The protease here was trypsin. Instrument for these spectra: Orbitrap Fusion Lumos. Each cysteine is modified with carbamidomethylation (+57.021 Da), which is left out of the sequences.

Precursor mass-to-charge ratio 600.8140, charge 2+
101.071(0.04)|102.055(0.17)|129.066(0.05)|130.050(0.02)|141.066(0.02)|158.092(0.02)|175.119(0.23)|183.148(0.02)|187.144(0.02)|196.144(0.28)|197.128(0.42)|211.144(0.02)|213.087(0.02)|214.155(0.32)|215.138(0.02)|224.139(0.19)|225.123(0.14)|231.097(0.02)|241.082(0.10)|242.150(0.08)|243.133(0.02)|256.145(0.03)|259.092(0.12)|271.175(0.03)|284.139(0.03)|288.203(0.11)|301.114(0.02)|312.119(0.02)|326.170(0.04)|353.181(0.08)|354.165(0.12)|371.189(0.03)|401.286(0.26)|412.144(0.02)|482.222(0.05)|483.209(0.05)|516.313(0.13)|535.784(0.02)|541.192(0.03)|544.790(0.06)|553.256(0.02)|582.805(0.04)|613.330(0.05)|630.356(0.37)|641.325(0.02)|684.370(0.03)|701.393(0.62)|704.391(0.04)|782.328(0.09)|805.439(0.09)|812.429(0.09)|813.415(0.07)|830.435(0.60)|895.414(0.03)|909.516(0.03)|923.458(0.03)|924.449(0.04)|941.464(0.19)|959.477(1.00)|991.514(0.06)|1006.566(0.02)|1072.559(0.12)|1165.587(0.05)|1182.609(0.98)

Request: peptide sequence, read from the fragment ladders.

Precursor (2+) at m/z 600.8140: neutral mass 1199.613 Da.

y series (read from the C-terminus; start 19.018, water plus a proton):
y1 175.119: +156.101 = R
y2 288.203: +113.084 = L/I
y3 401.286: +113.083 = L/I
y4 516.313: +115.027 = D
y5 630.356: +114.043 = N
y6 701.393: +71.037 = A
y7 830.435: +129.042 = E
y8 959.477: +129.042 = E
y9 1072.559: +113.082 = L/I
What remains between the final y ion and the whole peptide (MH+)? 128.06 = Q

b series, read from the N-terminus, beginning at a proton (1.007):
b2 242.150: +241.143 = tentatively L/I + Q, order unknown
b3 371.189: +129.039 = E

The matched peptide reads QLEEANDLLR and has a calculated mass of 1199.615 Da. The steps do not tell L from I, so the letters chosen there are not shown by the ladders.

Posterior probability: 0.99
Peak assignments:
ion	m/z
y8	959.477
y6	701.393
y7	830.435
y5	630.356
a2	214.155
y3	401.286
y1	175.119
y8-H2O	941.464
b2-H2O	224.139
E immonium	102.055
b2-NH3	225.123
y4	516.313
internal EE	259.092
b3-NH3	354.165
y9	1072.559
y2	288.203
internal EE-H2O	241.082
b7-H2O	782.328
y7-H2O	812.429
b3-H2O	353.181
b2	242.150
y7-NH3	813.415
y5-NH3	613.330
b4-NH3	483.209
b4-H2O	482.222
a1	101.071
b8-H2O	895.414
y6-NH3	684.370
b3	371.189
y2-NH3	271.175
b5-H2O	553.256
internal LE-CO	215.138
internal LE	243.133
internal AND	301.114
y1-NH3	158.092
internal EE-CO	231.097